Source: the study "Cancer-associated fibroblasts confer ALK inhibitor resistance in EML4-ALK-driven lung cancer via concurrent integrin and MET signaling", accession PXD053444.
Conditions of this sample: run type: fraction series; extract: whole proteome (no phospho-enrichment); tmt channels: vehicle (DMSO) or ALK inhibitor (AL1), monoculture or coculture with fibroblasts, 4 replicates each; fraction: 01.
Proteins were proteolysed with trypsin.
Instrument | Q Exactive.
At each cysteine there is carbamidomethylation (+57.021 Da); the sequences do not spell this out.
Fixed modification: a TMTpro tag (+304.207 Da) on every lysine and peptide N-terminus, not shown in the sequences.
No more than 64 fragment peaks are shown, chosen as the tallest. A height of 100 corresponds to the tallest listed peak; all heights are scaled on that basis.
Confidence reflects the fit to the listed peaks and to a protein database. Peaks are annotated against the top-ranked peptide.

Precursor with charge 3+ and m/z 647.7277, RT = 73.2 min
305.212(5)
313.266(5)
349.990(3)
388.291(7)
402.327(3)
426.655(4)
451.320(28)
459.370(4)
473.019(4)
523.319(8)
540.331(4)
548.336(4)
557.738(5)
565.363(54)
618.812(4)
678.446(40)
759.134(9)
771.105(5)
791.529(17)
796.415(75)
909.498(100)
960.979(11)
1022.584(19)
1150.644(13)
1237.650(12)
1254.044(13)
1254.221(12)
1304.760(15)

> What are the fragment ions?
y_1+ 451.320, y_2+ 565.363, y_3+ 678.446, y_4+ 791.529, b_2+ 523.319, b_5+ 796.415, b_6+ 909.498, b_7+ 1022.584, b_8+ 1150.644, y_2-NH3+ 548.336, whole tag 305.212

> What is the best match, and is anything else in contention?
  FATGDIIQIINK (confidence 0.99)

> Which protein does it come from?
55 kDa erythrocyte membrane protein (MPP1, Q00013), residues 186 to 197.

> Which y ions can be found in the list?
y1, y2, y3 and y4.